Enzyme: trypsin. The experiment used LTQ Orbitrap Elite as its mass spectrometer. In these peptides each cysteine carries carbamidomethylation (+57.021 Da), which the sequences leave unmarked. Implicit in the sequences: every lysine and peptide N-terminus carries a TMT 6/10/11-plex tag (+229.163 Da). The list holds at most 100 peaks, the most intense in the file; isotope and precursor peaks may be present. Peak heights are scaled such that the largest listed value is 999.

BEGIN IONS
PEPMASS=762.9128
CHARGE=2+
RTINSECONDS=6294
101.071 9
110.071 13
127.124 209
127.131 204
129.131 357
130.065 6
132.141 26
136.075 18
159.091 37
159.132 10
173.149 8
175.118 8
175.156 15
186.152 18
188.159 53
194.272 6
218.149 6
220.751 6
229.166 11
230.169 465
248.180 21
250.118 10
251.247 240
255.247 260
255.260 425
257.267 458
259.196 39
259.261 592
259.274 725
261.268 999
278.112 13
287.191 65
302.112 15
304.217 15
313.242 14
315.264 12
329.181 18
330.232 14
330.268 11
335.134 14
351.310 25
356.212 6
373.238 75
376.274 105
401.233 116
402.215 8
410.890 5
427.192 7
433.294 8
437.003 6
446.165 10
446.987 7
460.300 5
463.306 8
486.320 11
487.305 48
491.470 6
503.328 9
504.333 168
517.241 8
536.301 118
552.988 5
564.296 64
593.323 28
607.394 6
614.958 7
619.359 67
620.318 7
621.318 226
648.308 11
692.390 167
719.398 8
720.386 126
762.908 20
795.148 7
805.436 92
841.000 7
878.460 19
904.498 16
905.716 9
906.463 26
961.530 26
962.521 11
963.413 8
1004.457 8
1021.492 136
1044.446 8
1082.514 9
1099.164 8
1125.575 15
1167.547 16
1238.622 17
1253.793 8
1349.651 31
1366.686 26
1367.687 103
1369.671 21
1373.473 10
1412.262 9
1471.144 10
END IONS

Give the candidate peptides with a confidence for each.
GNYGVWDQK - very high

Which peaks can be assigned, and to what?
230.169: cleaved tag
129.131: reporter
621.318: b4
127.124: reporter
127.131: reporter
504.333: y2
692.390: a5
1021.492: b7
720.386: b5
536.301: a3
401.233: b2
376.274: y1
805.436: y4
373.238: a2
619.359: y3
287.191: b1
564.296: b3
487.305: y2-NH3
259.196: a1
159.091: imm W
593.323: a4
961.530: y6
906.463: b6
762.908: precursor++
136.075: imm Y
1238.622: y8
904.498: y5
335.134: internal-NYG
486.320: y2-H2O
101.071: imm Q
1004.457: b7-NH3

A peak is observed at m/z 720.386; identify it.
m/z 720.386 is b5: the first 5 residues (GNYGV), charge 1+.

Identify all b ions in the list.
b1, b2, b3, b4, b5, b6 and b7.

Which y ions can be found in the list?
y1, y2, y3, y4, y5, y6 and y8.